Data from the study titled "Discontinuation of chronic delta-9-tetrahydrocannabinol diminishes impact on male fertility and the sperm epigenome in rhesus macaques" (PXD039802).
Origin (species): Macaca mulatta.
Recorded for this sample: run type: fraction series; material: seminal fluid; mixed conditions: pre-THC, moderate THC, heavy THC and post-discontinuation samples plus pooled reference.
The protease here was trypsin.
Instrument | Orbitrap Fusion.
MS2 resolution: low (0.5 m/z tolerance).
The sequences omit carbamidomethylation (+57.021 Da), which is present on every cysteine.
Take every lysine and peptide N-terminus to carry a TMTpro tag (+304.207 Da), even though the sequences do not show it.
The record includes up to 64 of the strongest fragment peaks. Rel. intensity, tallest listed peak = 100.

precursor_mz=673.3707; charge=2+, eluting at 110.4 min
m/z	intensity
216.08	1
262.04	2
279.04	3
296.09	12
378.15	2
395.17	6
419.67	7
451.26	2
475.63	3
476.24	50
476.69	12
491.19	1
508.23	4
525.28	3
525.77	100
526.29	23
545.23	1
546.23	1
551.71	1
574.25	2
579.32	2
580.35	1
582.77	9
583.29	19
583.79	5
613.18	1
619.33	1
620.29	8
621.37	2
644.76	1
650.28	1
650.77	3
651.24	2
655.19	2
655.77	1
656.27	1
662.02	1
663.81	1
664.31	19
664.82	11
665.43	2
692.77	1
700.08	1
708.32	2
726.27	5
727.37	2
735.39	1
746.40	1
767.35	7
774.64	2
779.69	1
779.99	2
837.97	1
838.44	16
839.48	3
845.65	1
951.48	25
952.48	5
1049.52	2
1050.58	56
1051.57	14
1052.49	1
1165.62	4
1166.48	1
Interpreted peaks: 296.09 -> y2; 395.17 -> y3; 508.23 -> y4; 579.32 -> y5; 726.27 -> y6; 620.29 -> b3; 767.35 -> b4; 838.44 -> b5; 951.48 -> b6; 1050.58 -> b7; 279.04 -> y2-NH3; 664.31 -> prec-H2O 2+; 580.35 -> y5 iso1; 621.37 -> b3 iso1; 727.37 -> y6 iso1; 839.48 -> b5 iso1; 952.48 -> b6 iso1; 1051.57 -> b7 iso1
Suggested sequence: DTVFALVNY (prob. 99%)
Chemical formula: C57[13C]7H97N11[15N]2O18
Precursor mass error: +1.4 ppm
Cleavages seen: 5 of 8
Measured neutral mass: 1344.727 Da